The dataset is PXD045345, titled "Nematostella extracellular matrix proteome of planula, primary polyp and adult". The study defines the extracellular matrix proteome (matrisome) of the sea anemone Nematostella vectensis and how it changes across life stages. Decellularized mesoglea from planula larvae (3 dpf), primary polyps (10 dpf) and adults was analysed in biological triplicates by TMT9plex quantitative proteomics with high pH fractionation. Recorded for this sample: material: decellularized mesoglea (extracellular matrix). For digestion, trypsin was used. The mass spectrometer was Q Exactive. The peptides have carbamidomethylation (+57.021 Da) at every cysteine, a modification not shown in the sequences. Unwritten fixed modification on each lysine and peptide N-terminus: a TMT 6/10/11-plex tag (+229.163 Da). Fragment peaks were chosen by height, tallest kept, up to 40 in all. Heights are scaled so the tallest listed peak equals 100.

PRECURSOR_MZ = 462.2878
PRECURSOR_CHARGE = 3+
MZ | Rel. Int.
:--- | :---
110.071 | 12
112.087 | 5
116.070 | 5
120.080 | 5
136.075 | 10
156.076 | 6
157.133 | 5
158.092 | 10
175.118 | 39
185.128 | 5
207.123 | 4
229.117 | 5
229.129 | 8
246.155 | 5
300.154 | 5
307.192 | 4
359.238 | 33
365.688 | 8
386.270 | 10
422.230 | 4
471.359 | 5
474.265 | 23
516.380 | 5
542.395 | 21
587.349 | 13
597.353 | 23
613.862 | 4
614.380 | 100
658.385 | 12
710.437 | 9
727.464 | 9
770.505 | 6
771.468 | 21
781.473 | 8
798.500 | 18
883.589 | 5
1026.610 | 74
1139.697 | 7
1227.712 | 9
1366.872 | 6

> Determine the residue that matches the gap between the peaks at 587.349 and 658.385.
Delta = 71.036; match: alanine (A) (residue mass 71.037).

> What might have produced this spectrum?
RLDLAIDLAR, 0.99

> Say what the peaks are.
175.118  y1+ +R
246.155  y2+ +A
359.238  y3+ +L
474.265  y4+ +D
587.349  y5+ +I
658.385  y6+ +A
771.468  y7+ +L
386.270  b1+ +R
614.380  b3+ +LD
727.464  b4+ +L
798.500  b5+ +A
1026.610  b7+ +ID
1139.697  b8+ +L
158.092  y1-NH3+
229.129  y2-NH3+
597.353  b3-NH3+
710.437  b4-NH3+
781.473  b5-NH3+
471.359  a2+
770.505  a5+
157.133  internal LA-CO
185.128  internal LA
229.117  internal LD
300.154  internal DLA
112.087  Imm-R-NH3

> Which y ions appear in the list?
y1, y2, y3, y4, y5, y6 and y7.